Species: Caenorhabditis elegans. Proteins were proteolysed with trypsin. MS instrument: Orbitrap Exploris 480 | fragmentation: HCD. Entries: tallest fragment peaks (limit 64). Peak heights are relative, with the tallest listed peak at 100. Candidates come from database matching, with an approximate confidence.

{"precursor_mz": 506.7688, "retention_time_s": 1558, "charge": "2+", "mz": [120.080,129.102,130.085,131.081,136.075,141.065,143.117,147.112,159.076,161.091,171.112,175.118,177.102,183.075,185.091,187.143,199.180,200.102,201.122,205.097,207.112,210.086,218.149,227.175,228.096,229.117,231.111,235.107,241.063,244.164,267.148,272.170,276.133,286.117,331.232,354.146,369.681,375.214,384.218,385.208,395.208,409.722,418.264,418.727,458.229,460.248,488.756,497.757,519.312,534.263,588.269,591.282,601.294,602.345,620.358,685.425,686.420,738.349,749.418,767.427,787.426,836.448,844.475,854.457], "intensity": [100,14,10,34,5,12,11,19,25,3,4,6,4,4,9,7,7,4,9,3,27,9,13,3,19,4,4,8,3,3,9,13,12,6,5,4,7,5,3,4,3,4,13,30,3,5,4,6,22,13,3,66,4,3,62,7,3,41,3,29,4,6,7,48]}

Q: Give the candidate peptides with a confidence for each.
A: GTSFTTSLAK
Chance of being right: 99%
Alternative assignments: none found

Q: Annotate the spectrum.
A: y1+ at 147.11; y2+ at 218.15; y3+ at 331.23; y4+ at 418.26; y5+ at 519.31; y6+ at 620.36; y7+ at 767.43; y7++ at 384.22; y8+ at 854.46; b2+ at 159.08; y1-H2O+ at 129.10; y1-NH3+ at 130.09; y2-NH3+ at 201.12; y6-H2O+ at 602.35; y7-H2O+ at 749.42; y7-H2O++ at 375.21; y8-H2O+ at 836.45; y8-H2O++ at 418.73; b2-H2O+ at 141.07; b3-H2O+ at 228.10; a2+ at 131.08; p-H2O++ at 497.76; SF-CO internal at 207.11; SF internal at 235.11; Imm-F at 120.08

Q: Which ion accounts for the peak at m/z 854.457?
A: m/z 854.457 is assigned as y8+, that is, the last 8 residues (SFTTSLAK), charge 1+.

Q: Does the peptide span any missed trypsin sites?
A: No, none.

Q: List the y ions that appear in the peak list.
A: y1, y2, y3, y4, y5, y6, y7 and y8.